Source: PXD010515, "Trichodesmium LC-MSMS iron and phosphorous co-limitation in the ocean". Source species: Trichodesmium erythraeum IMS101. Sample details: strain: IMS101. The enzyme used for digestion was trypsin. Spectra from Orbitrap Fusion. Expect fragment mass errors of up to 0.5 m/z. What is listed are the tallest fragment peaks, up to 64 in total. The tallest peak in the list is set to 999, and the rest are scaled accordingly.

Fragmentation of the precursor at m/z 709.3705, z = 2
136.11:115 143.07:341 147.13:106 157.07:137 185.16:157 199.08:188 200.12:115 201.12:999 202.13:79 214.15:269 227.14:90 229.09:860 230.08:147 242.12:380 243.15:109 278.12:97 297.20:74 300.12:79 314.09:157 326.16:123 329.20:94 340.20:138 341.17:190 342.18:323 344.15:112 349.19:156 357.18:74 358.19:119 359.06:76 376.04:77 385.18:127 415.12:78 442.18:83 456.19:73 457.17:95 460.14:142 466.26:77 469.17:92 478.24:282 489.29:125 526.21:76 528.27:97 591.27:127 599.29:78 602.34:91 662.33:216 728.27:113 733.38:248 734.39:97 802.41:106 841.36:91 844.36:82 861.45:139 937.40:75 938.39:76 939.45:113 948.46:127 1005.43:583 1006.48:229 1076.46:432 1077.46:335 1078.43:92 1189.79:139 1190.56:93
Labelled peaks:
147.13 y(1)
278.12 y(2)
349.19 y(3)
478.24 y(4)
591.27 y(5)
662.33 y(6)
733.38 y(7)
861.45 y(8)
948.46 y(9)
1005.43 y(10)
1076.46 y(11)
229.09 b(2)
342.18 b(3)
844.36 y(8)-NH3
201.12 a(2)
314.09 a(3)
385.18 a(4)
442.18 a(5)
734.39 y(7) M+1
1006.48 y(10) M+1
1077.46 y(11) M+1
Interpretation: DILAGSQAALEAMK
P(correct): 99%
Modified residues: none
Elemental formula: C60H104N16O21S
Precursor error: -1.3 ppm
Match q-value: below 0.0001
Observed mass: 1416.726 Da
Residues whose order the peaks leave open: D1-I2